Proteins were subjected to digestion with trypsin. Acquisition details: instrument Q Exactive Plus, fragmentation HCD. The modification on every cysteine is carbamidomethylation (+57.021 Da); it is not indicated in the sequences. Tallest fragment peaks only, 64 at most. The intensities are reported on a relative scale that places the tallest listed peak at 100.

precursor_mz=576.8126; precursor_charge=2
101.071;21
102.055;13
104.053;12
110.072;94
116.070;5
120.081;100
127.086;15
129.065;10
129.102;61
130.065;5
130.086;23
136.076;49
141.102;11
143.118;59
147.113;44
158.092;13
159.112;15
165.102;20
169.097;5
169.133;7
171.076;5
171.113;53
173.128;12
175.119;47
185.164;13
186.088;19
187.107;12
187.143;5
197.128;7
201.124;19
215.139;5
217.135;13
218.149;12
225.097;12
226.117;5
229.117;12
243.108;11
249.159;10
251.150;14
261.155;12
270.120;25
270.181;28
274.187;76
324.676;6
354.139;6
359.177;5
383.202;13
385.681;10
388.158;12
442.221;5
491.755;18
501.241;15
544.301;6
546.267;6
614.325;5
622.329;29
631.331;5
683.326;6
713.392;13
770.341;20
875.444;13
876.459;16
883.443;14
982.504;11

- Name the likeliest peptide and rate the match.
  AVVLSHYIHN, probability 99%

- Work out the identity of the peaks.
  y2 270.12 | y3 383.20 | y4 546.27 | y5 683.33 | y6^2+ 385.68 | y7 883.44 | y7^2+ 442.22 | y8 982.50 | y8^2+ 491.76 | b2 171.11 | b3 270.18 | a2 143.12 | int. SHY 388.16 | int. LSHY 501.24 | H immonium 110.07 | Y immonium 136.08